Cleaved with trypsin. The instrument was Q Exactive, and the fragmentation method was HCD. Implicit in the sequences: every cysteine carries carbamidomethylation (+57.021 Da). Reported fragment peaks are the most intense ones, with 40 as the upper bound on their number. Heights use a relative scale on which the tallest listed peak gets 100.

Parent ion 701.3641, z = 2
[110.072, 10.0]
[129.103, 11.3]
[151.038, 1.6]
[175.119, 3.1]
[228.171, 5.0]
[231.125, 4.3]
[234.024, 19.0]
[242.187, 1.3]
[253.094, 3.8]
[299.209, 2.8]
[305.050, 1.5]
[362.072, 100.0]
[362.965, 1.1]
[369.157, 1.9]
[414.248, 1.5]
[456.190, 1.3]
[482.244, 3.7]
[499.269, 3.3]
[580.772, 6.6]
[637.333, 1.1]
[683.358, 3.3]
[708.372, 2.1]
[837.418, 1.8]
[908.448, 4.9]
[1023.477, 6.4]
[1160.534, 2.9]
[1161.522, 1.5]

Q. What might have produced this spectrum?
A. IKHDAEAYLGER [high]

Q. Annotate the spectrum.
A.
m/z 175.119: y(1)
m/z 637.333: y(5)
m/z 708.372: y(6)
m/z 837.418: y(7)
m/z 908.448: y(8)
m/z 1023.477: y(9)
m/z 1160.534: y(10)
m/z 580.772: y(10)++
m/z 242.187: b(2)
m/z 110.072: Imm-H

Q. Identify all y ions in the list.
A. y1, y5, y6, y7, y8, y9 and y10.

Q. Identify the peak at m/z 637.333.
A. The peak at m/z 637.333 comes from y(5), that is, the last 5 residues (YLGER), charge 1+.

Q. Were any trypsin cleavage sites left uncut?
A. Yes, 1; the enzyme did not cut after K2.

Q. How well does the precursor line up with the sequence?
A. Calculated m/z: 701.3597; error: +6.3 ppm.